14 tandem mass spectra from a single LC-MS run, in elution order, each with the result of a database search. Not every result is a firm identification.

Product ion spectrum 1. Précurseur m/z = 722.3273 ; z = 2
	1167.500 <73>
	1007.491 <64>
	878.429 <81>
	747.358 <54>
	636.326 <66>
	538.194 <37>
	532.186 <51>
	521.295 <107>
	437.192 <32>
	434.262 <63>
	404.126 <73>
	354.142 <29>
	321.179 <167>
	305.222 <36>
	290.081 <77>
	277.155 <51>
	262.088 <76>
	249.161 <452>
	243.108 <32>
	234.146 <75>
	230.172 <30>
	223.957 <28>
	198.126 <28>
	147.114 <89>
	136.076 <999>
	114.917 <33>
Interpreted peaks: none made
Leading candidate: none found
Precursor neutral mass: 1442.640 Da

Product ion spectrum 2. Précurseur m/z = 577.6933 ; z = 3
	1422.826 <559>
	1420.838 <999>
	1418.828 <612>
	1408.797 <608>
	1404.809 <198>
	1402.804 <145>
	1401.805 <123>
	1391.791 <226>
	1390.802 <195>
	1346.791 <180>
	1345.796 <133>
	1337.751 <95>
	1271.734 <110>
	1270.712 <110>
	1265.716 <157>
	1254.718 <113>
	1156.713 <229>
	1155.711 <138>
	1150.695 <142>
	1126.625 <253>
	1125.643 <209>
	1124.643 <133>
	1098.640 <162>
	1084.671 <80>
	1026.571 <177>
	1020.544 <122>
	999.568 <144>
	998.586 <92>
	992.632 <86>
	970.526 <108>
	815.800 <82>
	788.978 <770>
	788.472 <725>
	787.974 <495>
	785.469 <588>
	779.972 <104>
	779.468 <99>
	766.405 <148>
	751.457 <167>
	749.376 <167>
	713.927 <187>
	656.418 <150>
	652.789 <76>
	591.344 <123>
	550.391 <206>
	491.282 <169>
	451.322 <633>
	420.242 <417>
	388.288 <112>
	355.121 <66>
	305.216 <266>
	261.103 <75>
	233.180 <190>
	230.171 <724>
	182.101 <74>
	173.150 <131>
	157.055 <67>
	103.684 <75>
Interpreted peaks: 305.216 [tag ion]; 420.242 [b_1]; 451.322 [y_1]; 491.282 [b_2]; 550.391 [y_2]; 591.344 [b_6 2+]; 656.418 [y_7 2+]; 749.376 [b_5]
Leading candidate: [TMTpro]-DASGNK[TMTpro]VK[TMTpro] (likely)
Precursor neutral mass: 1730.058 Da

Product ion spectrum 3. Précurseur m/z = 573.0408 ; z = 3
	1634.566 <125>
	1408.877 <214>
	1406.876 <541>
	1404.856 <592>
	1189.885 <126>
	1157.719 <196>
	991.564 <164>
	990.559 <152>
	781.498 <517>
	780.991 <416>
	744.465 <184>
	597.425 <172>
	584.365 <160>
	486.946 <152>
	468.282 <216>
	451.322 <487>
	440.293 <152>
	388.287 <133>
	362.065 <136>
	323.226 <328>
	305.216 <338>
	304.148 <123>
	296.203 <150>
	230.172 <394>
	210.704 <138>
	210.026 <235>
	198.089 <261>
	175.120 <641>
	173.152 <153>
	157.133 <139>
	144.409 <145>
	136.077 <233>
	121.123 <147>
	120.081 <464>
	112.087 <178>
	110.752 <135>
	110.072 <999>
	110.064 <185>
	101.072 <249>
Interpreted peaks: none made
Leading candidate: no confident match
Precursor neutral mass: 1716.101 Da

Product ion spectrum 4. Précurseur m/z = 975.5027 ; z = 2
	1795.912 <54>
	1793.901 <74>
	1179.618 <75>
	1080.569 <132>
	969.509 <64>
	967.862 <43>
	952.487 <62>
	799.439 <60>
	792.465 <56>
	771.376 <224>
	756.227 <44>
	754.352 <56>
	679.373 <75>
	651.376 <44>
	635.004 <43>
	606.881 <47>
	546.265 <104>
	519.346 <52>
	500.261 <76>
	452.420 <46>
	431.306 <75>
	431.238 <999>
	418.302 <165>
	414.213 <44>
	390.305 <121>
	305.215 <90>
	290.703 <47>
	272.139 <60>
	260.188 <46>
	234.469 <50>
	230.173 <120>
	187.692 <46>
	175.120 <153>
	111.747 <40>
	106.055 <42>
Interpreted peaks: none made
Leading candidate: no reliable match
Precursor neutral mass: 1948.991 Da

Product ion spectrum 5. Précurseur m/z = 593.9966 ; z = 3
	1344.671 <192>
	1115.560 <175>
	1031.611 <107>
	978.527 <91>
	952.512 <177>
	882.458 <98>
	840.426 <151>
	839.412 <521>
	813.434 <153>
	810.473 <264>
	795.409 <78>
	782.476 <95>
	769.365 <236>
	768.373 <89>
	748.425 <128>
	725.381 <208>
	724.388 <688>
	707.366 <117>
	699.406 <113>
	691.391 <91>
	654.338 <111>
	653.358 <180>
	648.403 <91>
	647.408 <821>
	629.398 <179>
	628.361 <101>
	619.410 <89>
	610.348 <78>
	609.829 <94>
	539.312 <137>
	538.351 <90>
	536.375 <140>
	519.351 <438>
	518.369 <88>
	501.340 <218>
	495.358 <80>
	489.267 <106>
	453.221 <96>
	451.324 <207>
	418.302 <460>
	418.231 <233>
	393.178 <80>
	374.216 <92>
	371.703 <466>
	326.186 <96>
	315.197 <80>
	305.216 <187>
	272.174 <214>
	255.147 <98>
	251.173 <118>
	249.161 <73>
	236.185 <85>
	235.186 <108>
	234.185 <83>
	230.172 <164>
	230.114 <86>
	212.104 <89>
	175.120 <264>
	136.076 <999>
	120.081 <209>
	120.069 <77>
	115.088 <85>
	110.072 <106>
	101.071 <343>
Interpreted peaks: none made
Leading candidate: unknown
Precursor neutral mass: 1778.968 Da

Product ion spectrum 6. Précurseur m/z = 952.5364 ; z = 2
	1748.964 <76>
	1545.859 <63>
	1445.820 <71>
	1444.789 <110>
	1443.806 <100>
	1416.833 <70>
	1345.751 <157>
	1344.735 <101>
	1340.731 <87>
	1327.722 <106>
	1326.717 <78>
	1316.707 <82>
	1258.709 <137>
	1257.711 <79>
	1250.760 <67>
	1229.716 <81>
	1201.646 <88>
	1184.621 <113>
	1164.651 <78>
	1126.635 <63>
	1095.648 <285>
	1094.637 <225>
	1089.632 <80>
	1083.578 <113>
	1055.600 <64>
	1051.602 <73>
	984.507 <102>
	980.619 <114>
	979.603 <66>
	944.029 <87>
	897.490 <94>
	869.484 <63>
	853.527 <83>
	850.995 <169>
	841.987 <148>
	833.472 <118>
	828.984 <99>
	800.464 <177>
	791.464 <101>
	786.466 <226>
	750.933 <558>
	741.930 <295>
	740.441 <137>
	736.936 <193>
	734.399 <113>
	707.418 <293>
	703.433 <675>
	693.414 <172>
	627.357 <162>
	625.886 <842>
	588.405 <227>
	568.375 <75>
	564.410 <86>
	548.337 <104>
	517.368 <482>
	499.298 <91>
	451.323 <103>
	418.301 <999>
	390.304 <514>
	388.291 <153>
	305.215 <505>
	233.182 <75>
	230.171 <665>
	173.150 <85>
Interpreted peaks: none made
Leading candidate: no peptide assigned
Precursor neutral mass: 1903.058 Da

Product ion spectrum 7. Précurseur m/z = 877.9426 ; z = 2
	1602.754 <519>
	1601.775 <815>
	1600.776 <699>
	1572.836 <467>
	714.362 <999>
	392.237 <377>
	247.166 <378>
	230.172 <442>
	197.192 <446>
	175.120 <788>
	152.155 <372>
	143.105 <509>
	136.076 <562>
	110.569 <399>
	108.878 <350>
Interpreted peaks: none made
Leading candidate: none found
Precursor neutral mass: 1753.871 Da

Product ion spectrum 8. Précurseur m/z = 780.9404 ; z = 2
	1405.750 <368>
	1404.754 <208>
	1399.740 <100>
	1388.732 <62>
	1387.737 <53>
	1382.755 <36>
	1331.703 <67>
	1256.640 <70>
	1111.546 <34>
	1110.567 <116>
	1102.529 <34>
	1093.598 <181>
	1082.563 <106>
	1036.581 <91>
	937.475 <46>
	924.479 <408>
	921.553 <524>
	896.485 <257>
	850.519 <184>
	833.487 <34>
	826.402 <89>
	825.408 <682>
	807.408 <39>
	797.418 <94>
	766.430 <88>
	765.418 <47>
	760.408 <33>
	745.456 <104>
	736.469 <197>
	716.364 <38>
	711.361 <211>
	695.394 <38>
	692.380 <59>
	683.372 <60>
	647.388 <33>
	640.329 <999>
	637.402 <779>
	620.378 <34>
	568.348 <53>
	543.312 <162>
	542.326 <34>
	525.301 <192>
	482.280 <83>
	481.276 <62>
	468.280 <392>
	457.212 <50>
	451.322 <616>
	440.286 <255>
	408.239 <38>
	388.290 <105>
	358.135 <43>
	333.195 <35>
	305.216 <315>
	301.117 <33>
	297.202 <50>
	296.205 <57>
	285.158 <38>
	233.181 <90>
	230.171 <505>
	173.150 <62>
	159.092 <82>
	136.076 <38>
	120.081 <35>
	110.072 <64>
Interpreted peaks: none made
Leading candidate: no confident match
Precursor neutral mass: 1559.866 Da

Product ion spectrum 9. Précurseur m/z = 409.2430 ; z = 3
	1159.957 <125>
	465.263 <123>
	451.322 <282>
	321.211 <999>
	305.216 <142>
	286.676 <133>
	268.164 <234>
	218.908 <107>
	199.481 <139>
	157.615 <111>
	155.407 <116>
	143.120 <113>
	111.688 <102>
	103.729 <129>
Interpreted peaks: none made
Leading candidate: not identified
Precursor neutral mass: 1224.707 Da

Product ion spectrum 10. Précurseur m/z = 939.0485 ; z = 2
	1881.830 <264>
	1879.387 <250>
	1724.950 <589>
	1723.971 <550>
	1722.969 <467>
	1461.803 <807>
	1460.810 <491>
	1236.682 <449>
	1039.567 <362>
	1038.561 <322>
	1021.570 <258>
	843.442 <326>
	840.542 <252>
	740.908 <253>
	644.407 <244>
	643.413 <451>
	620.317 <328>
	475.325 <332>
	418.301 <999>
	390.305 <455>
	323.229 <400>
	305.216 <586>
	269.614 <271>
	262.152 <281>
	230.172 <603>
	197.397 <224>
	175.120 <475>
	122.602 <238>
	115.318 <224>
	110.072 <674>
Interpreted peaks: 175.120 [y_1]; 262.152 [y_2]; 305.216 [tag ion]; 390.305 [a_1]; 418.301 [b_1]; 475.325 [b_2]; 643.413 [b_4]; 1038.561 [y_10]; 1039.567 [y_10 M+1]
Leading candidate: [TMTpro]-LGPAPVPVGPLSPESR (very likely)
Mods: a TMTpro tag on the N-terminus
Calculated monoisotopic mass: 1876.0743 Da
Mass error: +4.3 ppm
Intensity explained: 34%
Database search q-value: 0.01
Species: Mus musculus
Precursor neutral mass: 1876.082 Da

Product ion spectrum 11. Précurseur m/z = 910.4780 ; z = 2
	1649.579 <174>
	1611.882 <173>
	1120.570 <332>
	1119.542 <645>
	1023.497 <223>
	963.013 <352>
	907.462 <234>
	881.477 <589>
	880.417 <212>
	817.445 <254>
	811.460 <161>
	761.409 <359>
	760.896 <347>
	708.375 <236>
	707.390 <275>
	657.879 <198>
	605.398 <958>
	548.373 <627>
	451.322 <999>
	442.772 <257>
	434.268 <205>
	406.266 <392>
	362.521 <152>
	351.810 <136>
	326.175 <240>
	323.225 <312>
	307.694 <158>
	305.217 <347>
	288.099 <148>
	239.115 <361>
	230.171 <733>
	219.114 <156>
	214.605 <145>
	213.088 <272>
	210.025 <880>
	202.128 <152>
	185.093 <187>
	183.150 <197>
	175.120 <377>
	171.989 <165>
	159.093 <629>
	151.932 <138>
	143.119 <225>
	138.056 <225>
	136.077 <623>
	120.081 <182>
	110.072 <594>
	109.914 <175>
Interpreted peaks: none made
Leading candidate: none found
Precursor neutral mass: 1818.941 Da

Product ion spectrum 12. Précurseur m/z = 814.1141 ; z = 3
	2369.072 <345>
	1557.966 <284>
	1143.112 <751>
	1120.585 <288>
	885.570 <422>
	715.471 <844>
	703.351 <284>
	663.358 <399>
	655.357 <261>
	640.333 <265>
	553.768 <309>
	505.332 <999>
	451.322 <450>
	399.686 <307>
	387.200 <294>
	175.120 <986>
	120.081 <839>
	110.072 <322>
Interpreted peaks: 120.081 [imm(F)]; 175.120 [y_1]; 387.200 [y_3]; 505.332 [b_2]; 553.768 [y_10-NH3 2+]; 640.333 [y_12 2+]; 715.471 [b_4]; 885.570 [b_6]
Leading candidate: [TMTpro]-SLPLIGFEVGPPEAGERPDR (very likely)
Mods: a TMTpro tag on the N-terminus
Calculated monoisotopic mass: 2439.3083 Da
Mass error: +5.0 ppm
Intensity explained: 57%
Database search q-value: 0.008
Species: Mus musculus
Precursor neutral mass: 2439.320 Da

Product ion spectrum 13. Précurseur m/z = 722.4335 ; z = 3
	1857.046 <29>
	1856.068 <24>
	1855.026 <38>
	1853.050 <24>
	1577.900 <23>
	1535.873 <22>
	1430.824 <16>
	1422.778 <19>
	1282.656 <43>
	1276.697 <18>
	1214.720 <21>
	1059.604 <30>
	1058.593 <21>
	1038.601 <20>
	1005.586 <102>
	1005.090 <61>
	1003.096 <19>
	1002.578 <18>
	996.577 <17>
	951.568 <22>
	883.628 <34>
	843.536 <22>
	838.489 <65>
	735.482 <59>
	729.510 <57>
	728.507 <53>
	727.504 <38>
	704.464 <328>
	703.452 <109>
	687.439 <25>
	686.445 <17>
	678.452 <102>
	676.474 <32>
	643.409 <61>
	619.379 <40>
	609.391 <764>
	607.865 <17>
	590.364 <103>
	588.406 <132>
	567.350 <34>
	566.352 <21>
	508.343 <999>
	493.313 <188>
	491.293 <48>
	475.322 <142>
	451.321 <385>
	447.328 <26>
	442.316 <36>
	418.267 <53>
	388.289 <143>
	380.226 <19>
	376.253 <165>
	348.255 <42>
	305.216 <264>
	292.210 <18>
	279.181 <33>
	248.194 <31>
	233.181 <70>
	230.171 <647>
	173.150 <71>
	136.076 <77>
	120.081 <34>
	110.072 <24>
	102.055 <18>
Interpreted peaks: 102.055 [imm(E)]; 120.081 [imm(F)]; 305.216 [tag ion]; 348.255 [a_1]; 376.253 [b_1]; 447.328 [a_2]; 451.321 [y_1]; 475.322 [b_2]; 607.865 [b_5 2+]; 735.482 [y_3]; 1214.720 [b_5]
Leading candidate: [TMTpro]-AVC[Carbamidomethyl]FK[TMTpro]ESQRK[TMTpro] (toss-up)
Precursor neutral mass: 2164.279 Da

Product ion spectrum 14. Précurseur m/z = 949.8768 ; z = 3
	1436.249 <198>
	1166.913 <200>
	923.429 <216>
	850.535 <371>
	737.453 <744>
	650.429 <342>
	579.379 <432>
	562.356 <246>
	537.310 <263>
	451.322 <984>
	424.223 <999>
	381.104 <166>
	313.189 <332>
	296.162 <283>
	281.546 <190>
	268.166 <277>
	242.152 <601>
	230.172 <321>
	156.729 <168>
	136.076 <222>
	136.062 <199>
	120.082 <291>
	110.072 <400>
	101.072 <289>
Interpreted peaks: none made
Leading candidate: unidentified
Precursor neutral mass: 2846.609 Da

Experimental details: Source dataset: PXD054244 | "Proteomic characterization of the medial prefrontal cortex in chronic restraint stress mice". The sample material stems from Mus musculus. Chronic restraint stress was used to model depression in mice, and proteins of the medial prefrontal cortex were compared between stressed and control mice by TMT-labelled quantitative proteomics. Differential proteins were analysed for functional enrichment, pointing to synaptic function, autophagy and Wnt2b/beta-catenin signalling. Medial prefrontal cortex lysed in SDS buffer with protease inhibitors, reduced with DTT, alkylated with iodoacetamide, acetone precipitated, digested, TMT labelled; LC-MS/MS on Orbitrap Fusion Lumos. The enzyme used for digestion was trypsin. The instrument was Orbitrap Fusion Lumos.